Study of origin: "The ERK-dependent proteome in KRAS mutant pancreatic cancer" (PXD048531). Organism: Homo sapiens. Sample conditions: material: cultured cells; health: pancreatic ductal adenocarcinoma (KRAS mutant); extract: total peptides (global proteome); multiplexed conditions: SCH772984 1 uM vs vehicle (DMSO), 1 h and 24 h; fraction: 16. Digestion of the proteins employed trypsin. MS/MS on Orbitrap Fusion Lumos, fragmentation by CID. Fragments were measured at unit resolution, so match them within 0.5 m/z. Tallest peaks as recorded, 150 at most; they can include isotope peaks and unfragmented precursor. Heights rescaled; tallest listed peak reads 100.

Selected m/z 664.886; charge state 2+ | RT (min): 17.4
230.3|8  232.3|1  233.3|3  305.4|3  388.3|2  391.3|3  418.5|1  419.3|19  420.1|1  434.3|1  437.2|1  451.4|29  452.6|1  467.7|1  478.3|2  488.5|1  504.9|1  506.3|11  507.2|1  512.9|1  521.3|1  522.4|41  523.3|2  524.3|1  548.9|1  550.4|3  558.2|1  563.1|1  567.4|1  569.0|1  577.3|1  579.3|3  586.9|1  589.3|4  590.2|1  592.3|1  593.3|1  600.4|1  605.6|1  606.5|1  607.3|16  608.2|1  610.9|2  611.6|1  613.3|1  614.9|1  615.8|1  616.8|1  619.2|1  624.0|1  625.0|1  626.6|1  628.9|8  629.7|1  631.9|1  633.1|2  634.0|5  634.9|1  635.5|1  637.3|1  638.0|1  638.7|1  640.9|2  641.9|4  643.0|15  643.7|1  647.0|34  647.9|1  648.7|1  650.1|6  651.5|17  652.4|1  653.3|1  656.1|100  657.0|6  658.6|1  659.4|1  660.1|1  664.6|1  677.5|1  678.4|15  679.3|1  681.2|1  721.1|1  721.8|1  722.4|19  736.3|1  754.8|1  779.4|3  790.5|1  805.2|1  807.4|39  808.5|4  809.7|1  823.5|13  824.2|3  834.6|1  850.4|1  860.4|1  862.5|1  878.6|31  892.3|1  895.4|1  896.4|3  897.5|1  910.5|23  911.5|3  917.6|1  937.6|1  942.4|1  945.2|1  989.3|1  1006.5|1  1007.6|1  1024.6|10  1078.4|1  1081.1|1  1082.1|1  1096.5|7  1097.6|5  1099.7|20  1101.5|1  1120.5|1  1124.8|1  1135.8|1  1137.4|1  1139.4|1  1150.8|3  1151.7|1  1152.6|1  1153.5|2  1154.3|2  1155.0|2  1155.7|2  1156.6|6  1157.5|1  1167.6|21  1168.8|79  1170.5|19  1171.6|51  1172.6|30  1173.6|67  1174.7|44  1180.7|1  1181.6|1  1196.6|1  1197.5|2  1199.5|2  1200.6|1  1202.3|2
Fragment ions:
391.3: a1
419.3: b1
451.4: y1
506.3: b2
507.2: b2 isotope
522.4: y2
523.3: y2 isotope
579.3: a3
589.3: b3-H2O
590.2: b3-H2O isotope
607.3: b3
608.2: b3 isotope
651.5: y3
652.4: y3 isotope
656.1: precursor-H2O²⁺
678.4: b4
679.3: b4 isotope
722.4: y4
779.4: a5
807.4: b5
808.5: b5 isotope
823.5: y5
878.6: b6
910.5: y6
911.5: y6 isotope
Sequences that fit:
* [TMTpro]-NSTAEAK[TMTpro], 99%
Explained intensity: 42%
Protein: [F-actin]-monooxygenase MICAL2 (MICAL2, O94851)
Protein positions: 253-259
Order not shown by the fragments: none